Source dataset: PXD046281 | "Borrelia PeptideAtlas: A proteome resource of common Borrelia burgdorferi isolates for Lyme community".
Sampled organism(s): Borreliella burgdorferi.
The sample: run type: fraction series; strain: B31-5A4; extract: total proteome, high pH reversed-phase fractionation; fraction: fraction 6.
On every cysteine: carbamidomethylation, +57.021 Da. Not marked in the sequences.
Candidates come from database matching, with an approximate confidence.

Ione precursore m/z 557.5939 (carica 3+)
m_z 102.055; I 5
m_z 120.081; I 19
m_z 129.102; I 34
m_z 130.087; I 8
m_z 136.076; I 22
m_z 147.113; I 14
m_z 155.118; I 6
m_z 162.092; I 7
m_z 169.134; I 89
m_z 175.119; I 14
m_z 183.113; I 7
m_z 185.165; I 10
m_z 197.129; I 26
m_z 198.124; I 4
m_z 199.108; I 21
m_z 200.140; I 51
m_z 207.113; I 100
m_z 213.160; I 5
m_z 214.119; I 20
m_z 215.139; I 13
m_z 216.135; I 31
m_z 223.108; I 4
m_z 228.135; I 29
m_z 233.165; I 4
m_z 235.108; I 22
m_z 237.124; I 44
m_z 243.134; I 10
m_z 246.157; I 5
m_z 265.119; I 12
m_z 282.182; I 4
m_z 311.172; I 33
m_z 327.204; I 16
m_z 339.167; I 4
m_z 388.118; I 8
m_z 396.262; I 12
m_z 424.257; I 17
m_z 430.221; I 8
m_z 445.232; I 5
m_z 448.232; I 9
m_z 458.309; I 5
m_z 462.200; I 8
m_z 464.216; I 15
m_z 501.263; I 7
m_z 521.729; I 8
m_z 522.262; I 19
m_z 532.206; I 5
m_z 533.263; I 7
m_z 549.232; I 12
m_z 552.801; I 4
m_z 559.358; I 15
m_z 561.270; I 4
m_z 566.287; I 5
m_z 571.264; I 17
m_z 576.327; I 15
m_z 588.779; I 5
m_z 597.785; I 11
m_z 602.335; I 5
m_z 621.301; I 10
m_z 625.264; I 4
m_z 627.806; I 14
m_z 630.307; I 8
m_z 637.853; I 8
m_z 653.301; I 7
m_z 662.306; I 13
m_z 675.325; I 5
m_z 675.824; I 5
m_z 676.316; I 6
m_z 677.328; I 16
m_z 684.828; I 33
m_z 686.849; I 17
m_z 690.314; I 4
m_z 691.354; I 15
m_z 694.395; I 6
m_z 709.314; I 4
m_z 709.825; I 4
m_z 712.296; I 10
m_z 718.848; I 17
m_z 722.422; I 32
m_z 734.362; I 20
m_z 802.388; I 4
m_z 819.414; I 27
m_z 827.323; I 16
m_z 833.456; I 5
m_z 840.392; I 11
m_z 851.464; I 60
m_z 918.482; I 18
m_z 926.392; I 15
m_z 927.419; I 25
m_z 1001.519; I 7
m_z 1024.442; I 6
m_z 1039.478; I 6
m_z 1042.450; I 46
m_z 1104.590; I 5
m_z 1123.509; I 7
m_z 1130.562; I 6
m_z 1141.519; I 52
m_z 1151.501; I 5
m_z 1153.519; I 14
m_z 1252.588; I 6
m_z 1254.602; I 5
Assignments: 175.12 [y1], 246.16 [y2], 448.23 [y3], 576.33 [y4], 691.35 [y5], 819.41 [y6], 918.48 [y7], 533.26 [y8++], 597.79 [y9++], 662.31 [y10++], 718.85 [y11++], 235.11 [b2], 430.22 [y3-H2O], 802.39 [y6-NH3], 1001.52 [y8-CH4SO], 501.26 [y8-CH4SO++], 1130.56 [y9-CH4SO], 588.78 [y9-H2O++], 630.31 [y10-CH4SO++], 653.30 [y10-H2O++], 686.85 [y11-CH4SO++], 207.11 [a2], 102.06 [E immonium], 120.08 [F immonium]
Candidates: {"SFLEEM[Oxidation]VQDKW[Oxidation]AR": "probable, 90%"}
Precursor mass error: -10.2 ppm; Observed mass: 1669.760 Da; Order taken from the database: S1-F2